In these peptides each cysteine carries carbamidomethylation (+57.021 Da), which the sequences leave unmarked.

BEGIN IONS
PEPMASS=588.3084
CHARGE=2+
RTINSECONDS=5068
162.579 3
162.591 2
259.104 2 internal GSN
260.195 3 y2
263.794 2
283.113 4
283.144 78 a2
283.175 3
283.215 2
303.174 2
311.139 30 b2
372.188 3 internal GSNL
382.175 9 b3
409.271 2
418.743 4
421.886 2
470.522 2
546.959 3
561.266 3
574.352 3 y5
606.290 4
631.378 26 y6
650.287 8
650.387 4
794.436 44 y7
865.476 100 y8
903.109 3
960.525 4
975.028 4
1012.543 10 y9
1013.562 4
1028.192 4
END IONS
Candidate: YFAYGSNLLK (very high, 99%)
PTMs: none
Molecular formula: C57H82N12O15
Error: -0.0 ppm
Precursor neutral mass: 1174.602 Da
Order taken from the database: S6-L8, L9-K10

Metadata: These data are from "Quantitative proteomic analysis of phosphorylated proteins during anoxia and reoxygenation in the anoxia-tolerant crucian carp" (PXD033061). Sample source (organism): Carassius carassius. The study asks how protein phosphorylation in the brain and liver of the anoxia-tolerant crucian carp changes during anoxia and reoxygenation. Fish were kept 5 days in normoxia, 5 days in anoxia, or 5 days in anoxia followed by 1 day of reoxygenation, and phosphopeptides were quantified label-free. This deposit holds only brain runs. Conditions of this sample: material: brain; extract: phosphopeptides (TiO2 enrichment). The proteins underwent trypsin digestion. Instrument used: Q Exactive.